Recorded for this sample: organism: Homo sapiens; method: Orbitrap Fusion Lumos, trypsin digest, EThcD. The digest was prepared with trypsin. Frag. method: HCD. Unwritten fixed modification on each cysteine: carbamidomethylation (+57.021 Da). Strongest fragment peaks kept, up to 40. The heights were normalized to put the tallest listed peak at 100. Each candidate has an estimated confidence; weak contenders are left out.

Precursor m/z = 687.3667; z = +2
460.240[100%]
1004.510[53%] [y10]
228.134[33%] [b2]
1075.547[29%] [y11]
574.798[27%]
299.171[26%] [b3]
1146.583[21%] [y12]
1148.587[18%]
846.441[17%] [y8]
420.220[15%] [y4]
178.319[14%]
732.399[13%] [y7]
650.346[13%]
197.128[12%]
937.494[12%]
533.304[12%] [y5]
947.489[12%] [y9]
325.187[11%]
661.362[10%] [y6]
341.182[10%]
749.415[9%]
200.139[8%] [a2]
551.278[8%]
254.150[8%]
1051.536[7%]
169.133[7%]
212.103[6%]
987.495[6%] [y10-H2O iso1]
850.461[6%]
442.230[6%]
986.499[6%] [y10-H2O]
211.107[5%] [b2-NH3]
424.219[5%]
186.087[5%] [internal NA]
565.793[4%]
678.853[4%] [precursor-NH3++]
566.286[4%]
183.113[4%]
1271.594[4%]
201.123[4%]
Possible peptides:
1. LNAAGTNAQLGTSR 0.90
Calculated mass: 1372.7059 Da; Explained intensity: 48%; Measured neutral mass: 1372.719 Da